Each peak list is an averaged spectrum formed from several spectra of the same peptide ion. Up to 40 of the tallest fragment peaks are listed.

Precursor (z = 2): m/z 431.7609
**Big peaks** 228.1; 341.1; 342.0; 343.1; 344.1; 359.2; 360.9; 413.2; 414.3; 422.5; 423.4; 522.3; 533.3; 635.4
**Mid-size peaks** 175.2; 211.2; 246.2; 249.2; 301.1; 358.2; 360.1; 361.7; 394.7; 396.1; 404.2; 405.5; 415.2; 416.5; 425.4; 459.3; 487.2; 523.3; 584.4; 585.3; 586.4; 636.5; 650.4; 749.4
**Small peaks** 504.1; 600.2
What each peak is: 175.2 is y1 | 211.2 is b2-17 | 228.1 is b2 | 246.2 is y2 | 341.1 is b3 | 359.2 is y3 | 360.1 is y3 isotope | 422.5 is precursor-18(2+) | 487.2 is b4-17 | 522.3 is y4 | 523.3 is y4 isotope | 600.2 is b5-17 | 635.4 is y5 | 636.5 is y5 isotope | 749.4 is y6
Leading candidate: LNLYLAR (99%)
Mods: none
Chemical formula: C40H67N11O10
Protein match: Probable ubiquitin carboxyl-terminal hydrolase 2 (ubp2, Q9P3U0)
Residues: 258-264
Species: Schizosaccharomyces pombe
Order not shown by the fragments: none

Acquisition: The sample analysed here came from Schizosaccharomyces pombe. Fragmentation was done with CID. Fragment m/z values are accurate only to about 0.5.